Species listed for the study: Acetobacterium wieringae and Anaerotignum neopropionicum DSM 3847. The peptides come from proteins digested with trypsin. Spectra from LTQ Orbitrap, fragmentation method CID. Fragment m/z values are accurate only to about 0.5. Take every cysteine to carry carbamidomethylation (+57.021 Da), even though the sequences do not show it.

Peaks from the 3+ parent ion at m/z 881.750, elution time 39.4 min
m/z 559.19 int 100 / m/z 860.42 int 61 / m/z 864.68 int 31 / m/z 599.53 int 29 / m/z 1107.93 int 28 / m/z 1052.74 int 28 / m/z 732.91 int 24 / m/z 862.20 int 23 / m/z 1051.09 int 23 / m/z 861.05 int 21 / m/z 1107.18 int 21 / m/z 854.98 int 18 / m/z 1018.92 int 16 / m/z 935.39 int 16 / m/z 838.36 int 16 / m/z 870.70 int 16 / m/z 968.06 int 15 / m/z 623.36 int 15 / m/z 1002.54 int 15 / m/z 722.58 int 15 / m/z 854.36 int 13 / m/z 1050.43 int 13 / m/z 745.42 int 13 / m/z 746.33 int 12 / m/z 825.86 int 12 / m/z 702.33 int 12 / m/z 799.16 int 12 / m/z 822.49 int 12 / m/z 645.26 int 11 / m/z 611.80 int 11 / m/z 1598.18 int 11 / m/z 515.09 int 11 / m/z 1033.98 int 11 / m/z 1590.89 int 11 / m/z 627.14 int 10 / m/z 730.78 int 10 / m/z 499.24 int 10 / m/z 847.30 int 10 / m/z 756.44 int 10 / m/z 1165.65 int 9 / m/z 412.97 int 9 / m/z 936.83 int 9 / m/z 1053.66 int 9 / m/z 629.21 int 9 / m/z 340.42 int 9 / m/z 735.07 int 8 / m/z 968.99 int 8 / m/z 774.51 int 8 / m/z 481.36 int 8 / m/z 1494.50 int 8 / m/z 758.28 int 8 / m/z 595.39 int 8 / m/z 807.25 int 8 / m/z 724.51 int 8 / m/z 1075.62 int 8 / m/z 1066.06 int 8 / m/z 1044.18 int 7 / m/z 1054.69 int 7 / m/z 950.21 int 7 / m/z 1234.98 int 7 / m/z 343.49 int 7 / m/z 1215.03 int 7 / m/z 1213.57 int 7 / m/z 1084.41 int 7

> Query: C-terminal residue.
Arginine, i.e. R.

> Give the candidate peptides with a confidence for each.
{"PGFELTEEEM(ox)ELGIGIHGEPGTER": "firm"}

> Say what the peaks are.
y5 at 559.19, y10 at 1052.74, y14^2+ at 732.91, y16-18^2+ at 862.20, y20^2+ at 1107.18, y17^2+ at 935.39, y19^2+ at 1050.43, y7 at 745.42, b12-18^2+ at 702.33, b6 at 645.26, y12^2+ at 611.80, b7-18 at 756.44, y11 at 1165.65, y10 M+1 at 1053.66, b7 at 774.51, b17^2+ at 950.21, b23^2+ at 1234.98

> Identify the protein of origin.
phosphoenolpyruvate--glycerone phosphotransferase (dhaK_1, A0A1F2PKU9, Acetobacterium wieringae), residues 202 to 225.

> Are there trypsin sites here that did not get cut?
No missed sites.

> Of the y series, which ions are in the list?
y5, y7, y10, y11, y12, y14, y17, y19 and y20.

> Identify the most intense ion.
The ion y5 accounts for m/z 559.19: the last 5 residues (PGTER), charge 1+.